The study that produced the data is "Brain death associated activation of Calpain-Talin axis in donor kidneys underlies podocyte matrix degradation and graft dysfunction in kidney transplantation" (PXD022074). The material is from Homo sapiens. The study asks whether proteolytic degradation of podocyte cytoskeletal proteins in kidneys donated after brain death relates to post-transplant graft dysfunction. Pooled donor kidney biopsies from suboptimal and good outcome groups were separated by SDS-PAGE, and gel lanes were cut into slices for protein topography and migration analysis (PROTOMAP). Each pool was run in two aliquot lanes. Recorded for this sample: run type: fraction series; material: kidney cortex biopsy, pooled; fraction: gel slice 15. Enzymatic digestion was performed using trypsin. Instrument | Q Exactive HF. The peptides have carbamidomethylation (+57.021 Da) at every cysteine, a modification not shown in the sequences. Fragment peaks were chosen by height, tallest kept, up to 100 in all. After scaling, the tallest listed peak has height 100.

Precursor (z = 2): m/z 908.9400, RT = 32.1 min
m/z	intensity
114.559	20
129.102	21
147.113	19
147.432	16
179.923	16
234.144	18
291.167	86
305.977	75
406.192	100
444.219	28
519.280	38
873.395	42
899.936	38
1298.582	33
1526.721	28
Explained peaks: [(147.113, "y1"), (234.144, "y2"), (291.167, "y3"), (406.192, "y4"), (519.280, "y5"), (444.219, "b4"), (873.395, "b8"), (1298.582, "b11"), (1526.721, "b13"), (129.102, "y1-18"), (899.936, "prec-18^2")]
Interpretation: TRADKEGDYYVLN[+0.9840]GSK - 90%
PTMs: deamidation on N13
Chemical formula: C78H121N21O29
Calculated monoisotopic mass: 1815.8639 Da
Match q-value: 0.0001
Protein match: Short/branched chain specific acyl-CoA dehydrogenase, mitochondrial (ACADSB, P45954)
Species: Homo sapiens